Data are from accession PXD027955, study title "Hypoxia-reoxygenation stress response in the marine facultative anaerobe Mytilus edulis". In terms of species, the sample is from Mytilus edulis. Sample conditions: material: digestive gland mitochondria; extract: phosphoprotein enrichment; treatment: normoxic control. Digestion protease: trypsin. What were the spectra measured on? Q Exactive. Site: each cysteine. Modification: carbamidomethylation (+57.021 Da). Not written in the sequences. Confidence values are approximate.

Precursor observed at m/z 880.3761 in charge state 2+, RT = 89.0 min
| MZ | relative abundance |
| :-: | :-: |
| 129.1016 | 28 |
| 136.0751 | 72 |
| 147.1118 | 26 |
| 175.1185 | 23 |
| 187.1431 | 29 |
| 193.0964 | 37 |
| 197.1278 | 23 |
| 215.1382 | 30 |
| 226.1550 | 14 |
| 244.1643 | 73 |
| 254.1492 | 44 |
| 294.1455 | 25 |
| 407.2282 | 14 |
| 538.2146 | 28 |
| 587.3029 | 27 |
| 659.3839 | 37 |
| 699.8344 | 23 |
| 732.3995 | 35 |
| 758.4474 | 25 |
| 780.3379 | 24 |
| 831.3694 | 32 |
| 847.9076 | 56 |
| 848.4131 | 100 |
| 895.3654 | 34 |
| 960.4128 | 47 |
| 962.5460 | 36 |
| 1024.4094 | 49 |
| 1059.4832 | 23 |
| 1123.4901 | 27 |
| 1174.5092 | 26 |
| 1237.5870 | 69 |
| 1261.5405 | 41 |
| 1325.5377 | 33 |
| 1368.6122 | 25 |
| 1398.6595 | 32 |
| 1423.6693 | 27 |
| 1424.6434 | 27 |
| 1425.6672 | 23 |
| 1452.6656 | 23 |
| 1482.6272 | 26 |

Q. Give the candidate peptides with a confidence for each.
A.
- LTGYSDVEDELDEM(+15.99)K | 0.90

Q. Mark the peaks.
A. [(147.1118, "y1 +K"), (294.1455, "y2 +M(+15.99)"), (538.2146, "y4 +DE"), (780.3379, "y6 +EL"), (895.3654, "y7 +D"), (1024.4094, "y8 +E"), (1123.4901, "y9 +V"), (1325.5377, "y11 +SD"), (215.1382, "b2 +LT"), (129.1016, "y1-H2O"), (587.3029, "y5-CH4SO"), (831.3694, "y7-CH4SO"), (960.4128, "y8-CH4SO"), (1059.4832, "y9-CH4SO"), (1174.5092, "y10-CH4SO"), (1261.5405, "y11-CH4SO"), (197.1278, "b2-H2O"), (254.1492, "b3-H2O"), (187.1431, "a2"), (244.1643, "a3"), (136.0751, "Y immonium")]

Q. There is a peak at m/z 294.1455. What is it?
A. m/z 294.1455 is identified as y2, representing the last 2 residues (MK), charge 1+.